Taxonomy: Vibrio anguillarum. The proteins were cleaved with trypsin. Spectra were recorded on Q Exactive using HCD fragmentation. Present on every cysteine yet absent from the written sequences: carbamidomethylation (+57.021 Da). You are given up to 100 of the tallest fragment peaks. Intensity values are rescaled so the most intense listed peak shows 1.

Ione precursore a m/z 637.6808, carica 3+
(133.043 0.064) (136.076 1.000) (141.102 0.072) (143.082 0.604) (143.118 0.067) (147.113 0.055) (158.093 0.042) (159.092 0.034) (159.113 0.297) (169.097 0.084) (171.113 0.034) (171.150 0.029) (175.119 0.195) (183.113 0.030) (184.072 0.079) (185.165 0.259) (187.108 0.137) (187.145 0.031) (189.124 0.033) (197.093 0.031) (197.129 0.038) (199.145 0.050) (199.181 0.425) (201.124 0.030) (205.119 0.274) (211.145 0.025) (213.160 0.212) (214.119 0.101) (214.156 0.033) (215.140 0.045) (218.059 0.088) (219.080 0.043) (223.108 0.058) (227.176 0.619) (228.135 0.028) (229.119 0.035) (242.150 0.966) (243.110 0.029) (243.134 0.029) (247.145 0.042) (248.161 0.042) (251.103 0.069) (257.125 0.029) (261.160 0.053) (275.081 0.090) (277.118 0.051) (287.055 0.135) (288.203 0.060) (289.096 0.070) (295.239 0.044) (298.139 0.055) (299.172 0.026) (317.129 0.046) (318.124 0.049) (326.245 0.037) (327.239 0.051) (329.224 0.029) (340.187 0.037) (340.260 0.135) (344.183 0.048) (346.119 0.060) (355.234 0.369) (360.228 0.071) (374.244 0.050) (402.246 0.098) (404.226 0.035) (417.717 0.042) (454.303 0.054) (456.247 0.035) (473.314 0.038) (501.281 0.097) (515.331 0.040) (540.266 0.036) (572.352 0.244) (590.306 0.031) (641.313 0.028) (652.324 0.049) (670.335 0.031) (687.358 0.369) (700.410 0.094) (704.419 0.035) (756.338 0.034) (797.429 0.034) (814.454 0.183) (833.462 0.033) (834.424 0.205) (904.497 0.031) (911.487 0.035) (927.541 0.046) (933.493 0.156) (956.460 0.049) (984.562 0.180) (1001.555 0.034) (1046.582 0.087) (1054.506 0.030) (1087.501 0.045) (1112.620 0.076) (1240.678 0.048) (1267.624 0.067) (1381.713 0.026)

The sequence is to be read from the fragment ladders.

The precursor at m/z 637.6808, charge 3+, has a neutral mass of 1910.021 Da.

y ladder, read from the C-terminal end, beginning with water plus a proton (19.018):
y1 175.119: +156.101 = R
y2 288.203: +113.084 = L/I
y3 402.246: +114.043 = N
y4 515.331: +113.085 = L/I
y5 572.352: +57.021 = G
y6 700.410: +128.058 = Q
y7 814.454: +114.044 = N
y8 927.541: +113.087 = L/I
y9 984.562: +57.021 = G
y10 1112.620: +128.058 = Q
y 1240.678: +128.058 = a gap consistent with Q, or A + G
The whole peptide (MH+) lies 670.35 above the last y ion, matching a stretch of undetermined residues

b ladder, read from the N-terminal end, beginning with a proton (1.007):
b 143.082: +142.075 = possibly A + A
b 242.150: +99.068 = V
b 355.234: +113.084 = L/I
b 454.303: +99.069 = V

Given the precursor mass, the b ion at 454.303 and the y ion at 1240.678 break bonds that are 217.05 apart: a gap consistent with C(+57.02) + G

So far the sequence reads [gap 142.075]VLV[gap 217.05][gap 128.058]QGLNQGLNLR, with masses in place of the unread parts. Mass does not tell L from I, so L stands for either.

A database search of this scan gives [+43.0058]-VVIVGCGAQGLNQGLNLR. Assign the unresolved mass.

[+43.0058]-V accounts for the 142.075 gap (calc. 142.074).
GC[+57.0215] accounts for the 217.05 gap (calc. 217.052).
GA accounts for the 128.058 gap (calc. 128.059).
Total: 1910.016 Da calculated, 1910.021 Da from the precursor.

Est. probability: 0.90
Peak annotations: 133.043 is Imm-C(cam), 143.082 is b1, 158.093 is y1-NH3, 175.119 is y1, 214.156 is a2, 242.150 is b2, 257.125 is int(GAQ), 275.081 is int(GCG), 288.203 is y2, 289.096 is int(CGA), 299.172 is int(QGL), 317.129 is int(VGC), 327.239 is a3, 346.119 is int(GCGA), 355.234 is b3, 402.246 is y3, 454.303 is b4, 515.331 is y4, 572.352 is y5, 700.410 is y6, 797.429 is y7-NH3, 814.454 is y7, 927.541 is y8, 984.562 is y9, 1112.620 is y10, 1240.678 is y12